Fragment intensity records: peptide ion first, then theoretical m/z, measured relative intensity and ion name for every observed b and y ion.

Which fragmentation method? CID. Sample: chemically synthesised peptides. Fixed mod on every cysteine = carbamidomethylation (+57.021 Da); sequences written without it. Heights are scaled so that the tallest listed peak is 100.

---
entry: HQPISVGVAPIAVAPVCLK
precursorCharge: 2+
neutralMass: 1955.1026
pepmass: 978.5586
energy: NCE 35
moz: [363.178, 420.228, 445.248, 476.262, 519.296, 534.318, 550.317, 563.294, 585.835, 616.349, 619.370, 635.369, 647.881, 662.362, 687.386, 697.415, 719.383, 719.414, 740.931, 786.454, 797.473, 818.452, 846.000, 857.491, 889.489, 905.506, 910.029, 970.575, 986.542, 1067.628, 1099.626, 1138.665, 1170.663, 1237.734, 1269.731, 1294.755, 1340.769, 1393.824, 1437.821, 1480.856, 1536.890, 1593.940, 1690.992, 1696.920, 1810.004]
intensity: [1, 5, 1, 6, 2, 1, 1, 3, 3, 29, 1, 3, 1, 10, 25, 1, 8, 8, 1, 7, 2, 22, 10, 14, 37, 10, 18, 7, 1, 63, 7, 45, 8, 12, 21, 52, 26, 9, 2, 15, 3, 2, 100, 2, 1]
label: ["b3+", "y3+", "b9++", "b4+", "y4+", "y10++", "b11++", "b5+", "b12++", "y5+", "y12++", "b13++", "y13++", "b6+", "y6+", "y14++", "b7+", "b15++", "y15++", "y7+", "y16++", "b8+", "y17++", "y8+", "b9+", "b18++", "y18++", "y9+", "b10+", "y10+", "b11+", "y11+", "b12+", "y12+", "b13+", "y13+", "b14+", "y14+", "b15+", "y15+", "b16+", "y16+", "y17+", "b17+", "b18+"]

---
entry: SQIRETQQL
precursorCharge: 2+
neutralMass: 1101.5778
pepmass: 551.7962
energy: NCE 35
moz: [216.098, 243.145, 260.160, 329.182, 358.190, 388.219, 422.220, 444.251, 485.283, 486.249, 489.267, 508.280, 614.326, 618.309, 715.373, 774.410, 843.432, 887.495, 971.490]
intensity: [10, 9, 12, 4, 1, 3, 11, 1, 8, 100, 3, 1, 5, 3, 13, 10, 41, 12, 3]
label: ["b2+", "b4++", "y2+", "b3+", "b6++", "y3+", "b7++", "y7++", "b4+", "b8++", "y4+", "y8++", "b5+", "y5+", "b6+", "y6+", "b7+", "y7+", "b8+"]

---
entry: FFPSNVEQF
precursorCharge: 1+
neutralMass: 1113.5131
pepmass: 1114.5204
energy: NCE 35
moz: [392.197, 423.187, 479.229, 522.256, 593.272, 636.299, 692.340, 723.331, 820.384, 821.383, 949.441, 967.452]
intensity: [1, 1, 1, 1, 1, 2, 15, 1, 100, 10, 18, 2]
label: ["b3+", "y3+", "b4+", "y4+", "b5+", "y5+", "b6+", "y6+", "y7+", "b7+", "b8+", "y8+"]

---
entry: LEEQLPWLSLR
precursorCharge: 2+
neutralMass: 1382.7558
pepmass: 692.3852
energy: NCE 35
moz: [243.134, 288.203, 337.703, 372.177, 375.235, 386.229, 442.771, 488.319, 500.235, 506.801, 571.322, 613.319, 674.398, 710.372, 771.451, 884.535, 896.451, 1009.535, 1012.594, 1096.567, 1141.636, 1209.651, 1270.679]
intensity: [4, 2, 1, 3, 12, 3, 1, 5, 7, 1, 5, 32, 5, 1, 100, 15, 2, 8, 7, 2, 8, 1, 1]
label: ["b2+", "y2+", "y5++", "b3+", "y3+", "y6++", "y7++", "y4+", "b4+", "y8++", "y9++", "b5+", "y5+", "b6+", "y6+", "y7+", "b7+", "b8+", "y8+", "b9+", "y9+", "b10+", "y10+"]

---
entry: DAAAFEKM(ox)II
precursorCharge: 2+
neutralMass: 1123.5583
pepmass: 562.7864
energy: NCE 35
moz: [187.071, 245.186, 258.108, 325.183, 329.146, 367.179, 392.221, 398.717, 434.236, 440.697, 469.754, 476.214, 497.239, 505.273, 520.316, 605.257, 649.359, 733.352, 796.427, 867.464, 880.387, 938.502, 993.471]
intensity: [5, 10, 12, 1, 16, 1, 2, 2, 2, 55, 9, 11, 100, 2, 11, 8, 16, 7, 29, 11, 74, 4, 55]
label: ["b2+", "y2+", "b3+", "y5++", "b4+", "b7++", "y3+", "y6++", "y7++", "b8++", "y8++", "b5+", "b9++", "y9++", "y4+", "b6+", "y5+", "b7+", "y6+", "y7+", "b8+", "y8+", "b9+"]

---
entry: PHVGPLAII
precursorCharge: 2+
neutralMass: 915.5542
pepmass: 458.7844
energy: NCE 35
moz: [132.102, 196.108, 235.119, 244.634, 245.186, 301.176, 316.223, 334.187, 336.695, 391.209, 393.237, 429.307, 488.262, 526.360, 583.381, 601.346, 672.383, 682.450, 785.467, 819.509]
intensity: [2, 1, 4, 1, 31, 1, 4, 4, 15, 3, 59, 1, 1, 4, 4, 12, 100, 1, 31, 1]
label: ["y1+", "b4++", "b2+", "b5++", "y2+", "b6++", "y3+", "b3+", "b7++", "b4+", "b8++", "y4+", "b5+", "y5+", "y6+", "b6+", "b7+", "y7+", "b8+", "y8+"]

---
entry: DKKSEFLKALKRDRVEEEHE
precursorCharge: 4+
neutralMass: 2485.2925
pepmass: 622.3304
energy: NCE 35
moz: [244.129, 245.794, 272.106, 283.489, 285.119, 326.187, 368.187, 372.224, 400.186, 414.162, 424.729, 442.885, 459.256, 464.212, 488.777, 504.258, 520.635, 521.725, 524.295, 543.205, 572.669, 588.299, 599.776, 633.674, 648.706, 672.247, 676.688, 691.720, 705.699, 720.365, 734.734, 748.397, 755.884, 771.316, 780.420, 780.449, 819.932, 848.451, 876.474, 927.417, 950.008, 976.546, 1014.529, 1042.444, 1047.583, 1058.045, 1101.598, 1288.762, 1439.724, 1559.890]
intensity: [3, 1, 1, 1, 2, 1, 1, 1, 1, 4, 1, 1, 1, 5, 1, 2, 1, 2, 1, 2, 3, 2, 1, 8, 1, 2, 7, 8, 99, 2, 15, 100, 6, 11, 34, 34, 5, 1, 3, 1, 2, 1, 2, 1, 1, 4, 1, 1, 1, 1]
label: ["b2+", "b6+++", "y4++", "b7+++", "y2+", "b8+++", "b6++", "b3+", "y9+++", "y3+", "b7++", "y10+++", "b4+", "y7++", "b8++", "y12+++", "b13+++", "y8++", "b9++", "y4+", "b14+++", "b5+", "y9++", "y15+++", "b16+++", "y5+", "y16+++", "b17+++", "y17+++", "y11++", "b18+++", "y18+++", "y12++", "y6+", "b19+++", "b13++", "y13++", "b7+", "y14++", "y7+", "y15++", "b8+", "y16++", "y8+", "b9+", "y17++", "b18++", "b11+", "y11+", "b13+"]

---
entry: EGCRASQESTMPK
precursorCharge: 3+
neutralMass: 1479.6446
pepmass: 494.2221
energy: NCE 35
moz: [147.113, 187.071, 188.107, 238.631, 244.166, 252.105, 282.147, 287.624, 331.140, 346.668, 347.102, 375.206, 395.169, 410.697, 454.213, 459.690, 476.254, 503.203, 503.206, 553.730, 563.286, 567.782, 574.240, 619.250, 647.798, 661.272, 667.777, 676.308, 692.328, 789.331, 820.387, 907.419, 918.373, 978.456, 1005.405]
intensity: [1, 2, 1, 1, 24, 1, 6, 2, 4, 4, 2, 10, 7, 16, 10, 28, 100, 1, 1, 3, 69, 7, 1, 4, 5, 1, 1, 3, 68, 1, 18, 2, 2, 1, 1]
label: ["y1+", "b2+", "y3++", "y4++", "y2+", "b4++", "y5++", "b5++", "b6++", "y6++", "b3+", "y3+", "b7++", "y7++", "y8++", "b8++", "y4+", "b4+", "b9++", "b10++", "y5+", "y10++", "b5+", "b11++", "y11++", "b6+", "b12++", "y12++", "y6+", "b7+", "y7+", "y8+", "b8+", "y9+", "b9+"]

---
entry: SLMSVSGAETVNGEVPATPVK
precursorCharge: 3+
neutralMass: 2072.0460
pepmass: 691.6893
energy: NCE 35
moz: [201.123, 246.181, 258.163, 306.689, 332.164, 343.234, 356.224, 419.196, 444.282, 449.256, 506.277, 515.319, 518.264, 555.811, 605.296, 606.335, 612.372, 662.318, 670.856, 706.375, 711.440, 733.355, 734.886, 778.402, 827.936, 840.483, 871.452, 897.504, 936.972, 963.445, 993.514, 1011.547, 1062.514, 1110.615, 1176.557, 1233.578, 1362.621, 1461.689]
intensity: [6, 1, 1, 3, 8, 2, 1, 7, 2, 2, 1, 2, 23, 1, 16, 3, 24, 11, 2, 1, 4, 3, 16, 38, 15, 3, 37, 10, 100, 3, 14, 7, 4, 1, 1, 1, 3, 2]
label: ["b2+", "y2+", "y5++", "y6++", "b3+", "y3+", "y7++", "b4+", "y4+", "y9++", "y10++", "y5+", "b5+", "y11++", "b6+", "y12++", "y6+", "b7+", "y13++", "y14++", "y7+", "b8+", "y15++", "y16++", "y17++", "y8+", "y18++", "y9+", "y19++", "b10+", "y20++", "y10+", "b11+", "y11+", "b12+", "b13+", "b14+", "b15+"]

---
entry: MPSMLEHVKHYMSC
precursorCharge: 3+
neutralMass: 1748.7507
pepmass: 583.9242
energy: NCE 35
moz: [179.048, 229.101, 266.081, 316.133, 349.125, 397.121, 413.173, 413.683, 447.173, 462.707, 463.217, 527.265, 531.236, 560.184, 560.257, 595.758, 595.794, 652.300, 677.326, 689.300, 697.243, 717.820, 742.846, 761.336, 786.362, 809.862, 825.338, 826.359, 924.407, 925.427, 1053.522, 1061.466, 1190.508, 1190.581, 1303.592, 1353.644]
intensity: [2, 2, 4, 1, 1, 2, 1, 1, 1, 2, 3, 5, 10, 4, 4, 1, 1, 4, 4, 2, 3, 3, 10, 29, 14, 100, 3, 2, 1, 1, 1, 1, 1, 1, 1, 1]
label: ["y1+", "b2+", "y2+", "b3+", "y5++", "y3+", "y6++", "b7++", "b4+", "y7++", "b8++", "b9++", "y8++", "y4+", "b5+", "y9++", "b10++", "y10++", "b11++", "b6+", "y5+", "y11++", "b12++", "y12++", "b13++", "y13++", "y6+", "b7+", "y7+", "b8+", "b9+", "y8+", "y9+", "b10+", "y10+", "b11+"]

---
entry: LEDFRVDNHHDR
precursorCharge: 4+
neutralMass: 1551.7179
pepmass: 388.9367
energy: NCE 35
moz: [143.073, 175.119, 214.106, 243.134, 265.116, 282.635, 290.146, 298.139, 331.169, 339.657, 358.161, 376.181, 397.170, 399.195, 421.867, 427.205, 437.538, 446.705, 460.209, 480.552, 495.238, 505.229, 524.755, 563.767, 564.264, 598.289, 632.297, 655.803, 760.399, 989.469]
intensity: [1, 4, 7, 9, 1, 2, 2, 1, 2, 16, 23, 2, 1, 100, 1, 4, 77, 1, 2, 75, 1, 1, 1, 3, 3, 1, 1, 1, 1, 1]
label: ["y3+++", "y1+", "y3++", "b2+", "y6+++", "y4++", "y2+", "y7+++", "b5++", "y5++", "b3+", "b9+++", "y6++", "y9+++", "b10+++", "y3+", "y10+++", "y7++", "b11+++", "y11+++", "b8++", "b4+", "y8++", "b9++", "y4+", "y9++", "b10++", "y10++", "b6+", "b8+"]